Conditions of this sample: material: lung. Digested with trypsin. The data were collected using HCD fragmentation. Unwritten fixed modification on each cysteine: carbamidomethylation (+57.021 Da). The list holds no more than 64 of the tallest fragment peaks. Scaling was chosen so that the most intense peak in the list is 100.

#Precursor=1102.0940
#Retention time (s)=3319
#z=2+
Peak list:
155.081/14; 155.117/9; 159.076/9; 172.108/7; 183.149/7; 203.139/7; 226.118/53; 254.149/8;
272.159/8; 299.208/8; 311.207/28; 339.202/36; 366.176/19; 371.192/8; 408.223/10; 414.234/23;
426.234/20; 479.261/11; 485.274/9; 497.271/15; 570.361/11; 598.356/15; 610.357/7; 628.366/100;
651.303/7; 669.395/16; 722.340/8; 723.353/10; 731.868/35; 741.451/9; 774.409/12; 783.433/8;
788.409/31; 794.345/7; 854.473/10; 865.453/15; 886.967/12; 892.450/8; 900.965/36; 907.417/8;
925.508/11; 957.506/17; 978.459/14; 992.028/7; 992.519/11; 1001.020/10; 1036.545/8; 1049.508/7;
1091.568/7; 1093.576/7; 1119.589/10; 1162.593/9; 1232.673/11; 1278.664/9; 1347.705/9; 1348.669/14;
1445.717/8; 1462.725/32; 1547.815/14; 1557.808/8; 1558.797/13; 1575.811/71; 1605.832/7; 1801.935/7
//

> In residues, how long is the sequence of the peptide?
Length: 23 residues.

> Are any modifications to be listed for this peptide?
None to report.

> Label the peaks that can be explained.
{"203.14": "y2 +AL", "628.37": "y7", "741.45": "y8 +L", "1278.66": "y13", "1605.83": "y17", "299.21": "b3 +KVA", "414.23": "b4 +D", "485.27": "b5 +A", "598.36": "b6 +L", "669.40": "b7 +A", "783.43": "b8 +N", "854.47": "b9 +A", "925.51": "b10 +A", "1119.59": "b12 +GH", "1232.67": "b13 +L", "1347.71": "b14 +D", "1462.73": "b15 +D", "731.87": "b15^2", "1575.81": "b16 +L", "788.41": "b16^2", "865.45": "b18^2 +PG", "900.97": "b19^2 +A", "957.51": "b20^2 +L", "1001.02": "b21^2 +S", "1036.55": "b22^2 +A", "272.16": "y3-H2O", "610.36": "y7-H2O", "886.97": "y19-NH3^2", "723.35": "b15-NH3^2", "1557.81": "b16-H2O", "1558.80": "b16-NH3", "892.45": "b19-NH3^2", "992.52": "b21-NH3^2", "570.36": "a6", "1547.82": "a16", "1093.58": "precursor-NH3^2", "155.08": "internal PG", "159.08": "internal SA", "226.12": "internal PGA", "339.20": "internal LPGA", "366.18": "internal HLD", "371.19": "internal ADAL", "426.23": "internal PGALS", "497.27": "internal PGALSA"}

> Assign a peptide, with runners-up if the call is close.
KVADALANAAGHLDDLPGALSAL (prob. 99%)

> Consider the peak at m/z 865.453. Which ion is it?
The annotation at m/z 865.453 is b18^2, which stands for the first 18 residues (KVADALANAAGHLDDLPG), charge 2+.

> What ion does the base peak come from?
The peak at m/z 628.366 is the ion y7, which here means the last 7 residues (PGALSAL), charge 1+.

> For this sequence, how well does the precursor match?
Calc. m/z 1102.0895, error +4.1 ppm.